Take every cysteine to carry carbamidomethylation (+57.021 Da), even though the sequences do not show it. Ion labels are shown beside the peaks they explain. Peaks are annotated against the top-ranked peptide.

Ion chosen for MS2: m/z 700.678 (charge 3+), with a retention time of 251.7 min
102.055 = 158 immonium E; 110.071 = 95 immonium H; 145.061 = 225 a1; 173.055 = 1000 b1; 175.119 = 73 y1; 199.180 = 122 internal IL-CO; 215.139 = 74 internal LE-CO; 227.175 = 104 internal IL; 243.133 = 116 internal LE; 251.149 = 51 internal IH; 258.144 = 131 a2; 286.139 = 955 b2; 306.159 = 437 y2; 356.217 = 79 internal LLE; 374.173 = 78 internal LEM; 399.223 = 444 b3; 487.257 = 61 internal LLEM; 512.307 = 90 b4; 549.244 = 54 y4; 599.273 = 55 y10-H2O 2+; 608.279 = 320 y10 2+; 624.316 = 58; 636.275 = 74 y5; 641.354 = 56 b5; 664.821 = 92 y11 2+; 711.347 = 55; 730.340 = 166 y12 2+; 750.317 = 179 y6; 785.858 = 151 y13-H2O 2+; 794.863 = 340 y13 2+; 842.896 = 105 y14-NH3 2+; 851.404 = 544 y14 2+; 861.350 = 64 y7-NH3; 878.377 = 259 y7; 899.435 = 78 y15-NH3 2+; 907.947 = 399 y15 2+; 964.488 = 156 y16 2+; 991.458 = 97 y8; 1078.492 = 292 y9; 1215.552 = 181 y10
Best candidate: (+43.01)-EILLEMIHSIQNSQDMR (prob. 99%)
Modified residues: carbamylation on the N-terminus
Bond coverage: 15 of 16
Species: Homo sapiens
Residues the ladder does not order: Q14-D15

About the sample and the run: Taxonomy: Homo sapiens. Recorded for this sample: material: cell line; strain: 59M. Proteolysis: trypsin. For these spectra the fragmentation method was HCD.